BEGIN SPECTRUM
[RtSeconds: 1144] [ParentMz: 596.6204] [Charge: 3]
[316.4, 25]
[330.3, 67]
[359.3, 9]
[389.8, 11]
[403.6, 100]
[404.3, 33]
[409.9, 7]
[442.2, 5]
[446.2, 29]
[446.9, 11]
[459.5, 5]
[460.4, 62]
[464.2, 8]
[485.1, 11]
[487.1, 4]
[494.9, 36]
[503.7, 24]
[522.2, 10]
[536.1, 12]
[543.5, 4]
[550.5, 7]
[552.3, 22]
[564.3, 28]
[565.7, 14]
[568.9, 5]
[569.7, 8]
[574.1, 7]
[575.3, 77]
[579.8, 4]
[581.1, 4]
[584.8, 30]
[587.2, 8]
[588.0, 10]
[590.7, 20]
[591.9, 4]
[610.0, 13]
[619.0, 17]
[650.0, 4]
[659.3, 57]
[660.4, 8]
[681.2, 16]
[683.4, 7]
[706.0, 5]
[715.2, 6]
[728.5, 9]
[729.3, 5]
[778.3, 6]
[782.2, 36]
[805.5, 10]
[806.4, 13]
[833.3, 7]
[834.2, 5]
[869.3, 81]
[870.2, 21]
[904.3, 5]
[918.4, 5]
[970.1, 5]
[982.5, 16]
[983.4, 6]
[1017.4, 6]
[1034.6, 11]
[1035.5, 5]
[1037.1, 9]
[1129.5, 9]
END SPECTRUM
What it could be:
  (tmt)-EYHFISTEEM(ox)TR	0.99
Mods: a TMT 6/10/11-plex tag on the N-terminus and oxidation on M10
Molecular formula: C75[13C]4H119N18[15N]O26S
Precursor error: -0.3 ppm
Share of listed intensity explained: 60%
Bonds covered: 9 of 11
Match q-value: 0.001
Protein: 55 kDa erythrocyte membrane protein (MPP1, Q00013)
Location: 330-341
Protein's organism: Homo sapiens
Measured neutral mass: 1786.839 Da
What each peak is: b3^2+ (330.3), b1 (359.3), b4^2+ (403.6), b5^2+ (460.4), b6-18^2+ (494.9), b6^2+ (503.7), b2 (522.2), y4 (552.3), y9^2+ (565.7), precursor-18^3+ (590.7), b8-18^2+ (610.0), b8^2+ (619.0), b3 (659.3), b3 iso1 (660.4), y5 (681.2), b9^2+ (683.4), y11^2+ (715.2), y6 (782.2), b4 (806.4), y7 (869.3), y7 iso1 (870.2), y8 (982.5), y8 iso1 (983.4), y9 (1129.5)

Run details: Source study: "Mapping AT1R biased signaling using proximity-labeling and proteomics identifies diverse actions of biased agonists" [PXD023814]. Source organism: Homo sapiens. Sample conditions: material: cells (streptavidin-enriched proximity-labeled proteins); genotype: doxycycline-inducible AT1R-APEX overexpression; extract: biotin-streptavidin enrichment; method: TMT multiplexed labeling, Orbitrap. Protease: trypsin. For these spectra the fragmentation method was CID. MS2 resolution: low (0.5 m/z tolerance).